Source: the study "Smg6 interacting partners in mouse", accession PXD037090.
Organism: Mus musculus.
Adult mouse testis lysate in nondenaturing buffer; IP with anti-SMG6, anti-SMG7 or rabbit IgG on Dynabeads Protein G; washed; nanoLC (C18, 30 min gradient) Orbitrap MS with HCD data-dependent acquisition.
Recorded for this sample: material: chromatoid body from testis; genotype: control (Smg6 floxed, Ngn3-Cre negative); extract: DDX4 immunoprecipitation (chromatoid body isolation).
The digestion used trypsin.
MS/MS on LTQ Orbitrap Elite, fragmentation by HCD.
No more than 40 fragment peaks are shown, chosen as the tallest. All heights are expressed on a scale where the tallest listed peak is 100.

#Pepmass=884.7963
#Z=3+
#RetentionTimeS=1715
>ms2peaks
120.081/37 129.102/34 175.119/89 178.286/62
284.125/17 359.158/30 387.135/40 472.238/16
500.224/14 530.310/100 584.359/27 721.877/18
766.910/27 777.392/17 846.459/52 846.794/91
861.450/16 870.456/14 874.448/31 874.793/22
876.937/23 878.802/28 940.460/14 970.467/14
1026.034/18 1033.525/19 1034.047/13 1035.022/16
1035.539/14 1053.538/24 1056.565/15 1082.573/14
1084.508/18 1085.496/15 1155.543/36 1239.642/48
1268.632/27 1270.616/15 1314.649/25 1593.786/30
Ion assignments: 175.119 is y1, 584.359 is y5, 530.310 is y9^2, 766.910 is y14^2, 846.459 is y23^3, 359.158 is b4, 472.238 is b5, 1593.786 is b15, 1035.022 is b19^2, 1239.642 is b23^2, 1082.573 is y19-17^2, 284.125 is b3-18, 878.802 is precursor-18^3, 120.081 is imm F, 846.794 is y23^3 isotope
Likeliest peptide: DSVGLVSMFR(me2)GMGLDTAFRPPSKR (35%)